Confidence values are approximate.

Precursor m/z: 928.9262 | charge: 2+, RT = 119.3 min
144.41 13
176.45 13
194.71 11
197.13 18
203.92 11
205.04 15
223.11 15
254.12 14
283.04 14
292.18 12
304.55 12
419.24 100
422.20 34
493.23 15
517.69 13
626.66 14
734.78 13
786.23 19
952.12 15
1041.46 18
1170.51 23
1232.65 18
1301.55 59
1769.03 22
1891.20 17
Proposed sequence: QLNTVMETDGSFDPFR
Posterior probability: 90%
Runners-up: none close
Mods: none | Error: -1.7 ppm | Intensity explained: 38% | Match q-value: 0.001 | From protein: Cytochrome P450 1A1 (cyp1a1, O42457) | Protein's organism: Sparus aurata | Residues whose order the peaks leave open: Q1-V5, T8-D13, P14-R16
Fragment annotation:
ion	m/z
y3	419.24
y9	1041.46
y10	1170.51
y11	1301.55

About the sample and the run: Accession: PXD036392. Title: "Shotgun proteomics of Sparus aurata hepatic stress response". The sample is from Sparus aurata. Recorded for this sample: material: liver; trial: net handling; time: 45 days. The digestion used trypsin. Instrument: Q Exactive.